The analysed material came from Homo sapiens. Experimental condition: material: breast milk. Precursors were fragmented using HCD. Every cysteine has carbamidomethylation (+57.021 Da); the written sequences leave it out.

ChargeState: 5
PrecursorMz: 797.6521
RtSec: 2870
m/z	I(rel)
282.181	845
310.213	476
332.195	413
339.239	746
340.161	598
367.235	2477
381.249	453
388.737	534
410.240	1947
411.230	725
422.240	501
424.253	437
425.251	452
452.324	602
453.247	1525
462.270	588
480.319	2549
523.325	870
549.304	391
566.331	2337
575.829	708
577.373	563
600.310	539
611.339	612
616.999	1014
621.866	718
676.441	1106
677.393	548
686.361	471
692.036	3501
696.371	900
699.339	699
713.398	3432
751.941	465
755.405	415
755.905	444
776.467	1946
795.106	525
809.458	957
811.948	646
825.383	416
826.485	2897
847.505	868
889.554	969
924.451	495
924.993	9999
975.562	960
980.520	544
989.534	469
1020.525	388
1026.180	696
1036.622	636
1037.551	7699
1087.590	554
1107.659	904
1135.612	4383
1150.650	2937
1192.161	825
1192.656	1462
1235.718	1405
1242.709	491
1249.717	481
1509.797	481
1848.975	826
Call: FLPQNILPLAQPAVVLPVPQPEIMEVPKAKDTVYTK - 90%
Formula: C187H303N43O50S
Protein match: Beta-casein (CSN2, P05814)
Position in protein: 76-111
Organism: Homo sapiens
Neutral mass: 3983.224 Da
Stretches of unproven order: F1-N5, P8-L9, P12-V15, P17-V18, P19-Q20, P21-E22, M24-E25, P27-D31, T32-K36
Interpreted peaks:
* 611.339 = y5
* 1150.650 = y10
* 575.829 = y10++
* 1249.717 = y11 +V
* 1509.797 = y13 +ME
* 755.405 = y13++
* 811.948 = y14++ +I
* 1848.975 = y16 +PE
* 924.993 = y16++
* 616.999 = y16+++
* 1037.551 = y18++ +PQ
* 692.036 = y18+++
* 1135.612 = y20++ +PV
* 1192.161 = y21++ +L
* 795.106 = y21+++
* 600.310 = b5
* 713.398 = b6 +I
* 826.485 = b7 +L
* 1036.622 = b9 +PL
* 1107.659 = b10 +A
* 1235.718 = b11 +Q
* 696.371 = b6-NH3
* 809.458 = b7-NH3
* 282.181 = int. PLA
* 310.213 = int. VLP
* 340.161 = int. PQN
* 367.235 = int. PAVV
* 410.240 = int. PLAQ
* 422.240 = int. PVPQ
* 453.247 = int. LPQN
* 480.319 = int. PAVVL
* 566.331 = int. PQNIL
* 577.373 = int. PAVVLP
* 699.339 = int. PEIMEV
* 755.905 = y13++ iso1
* 1192.656 = y21++ iso1